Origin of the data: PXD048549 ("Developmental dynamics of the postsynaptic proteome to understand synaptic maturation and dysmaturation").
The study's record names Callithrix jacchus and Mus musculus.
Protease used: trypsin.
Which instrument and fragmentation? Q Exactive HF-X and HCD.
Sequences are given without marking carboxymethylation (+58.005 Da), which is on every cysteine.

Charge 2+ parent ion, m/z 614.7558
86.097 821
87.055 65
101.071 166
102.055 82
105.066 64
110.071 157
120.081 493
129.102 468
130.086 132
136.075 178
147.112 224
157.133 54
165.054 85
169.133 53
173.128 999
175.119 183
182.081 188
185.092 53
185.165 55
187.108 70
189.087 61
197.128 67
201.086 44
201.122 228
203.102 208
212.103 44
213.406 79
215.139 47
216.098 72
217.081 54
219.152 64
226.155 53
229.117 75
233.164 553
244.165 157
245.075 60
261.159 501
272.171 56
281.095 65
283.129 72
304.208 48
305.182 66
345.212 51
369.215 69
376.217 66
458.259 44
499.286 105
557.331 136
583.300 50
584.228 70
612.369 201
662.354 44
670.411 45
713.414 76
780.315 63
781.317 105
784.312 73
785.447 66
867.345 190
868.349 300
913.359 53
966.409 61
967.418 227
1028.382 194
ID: SIDEAECFEK (0.80) or none of these (0.20)
Precursor neutral mass: 1227.497 Da
Ion assignments:
y1 147.112
y4 584.228
y6 784.312
y7 913.359
y8 1028.382
b2 201.122
y1-18 129.102
y1-17 130.086
a2 173.128
Imm-L/I 86.097
Imm-E 102.055
Imm-F 120.081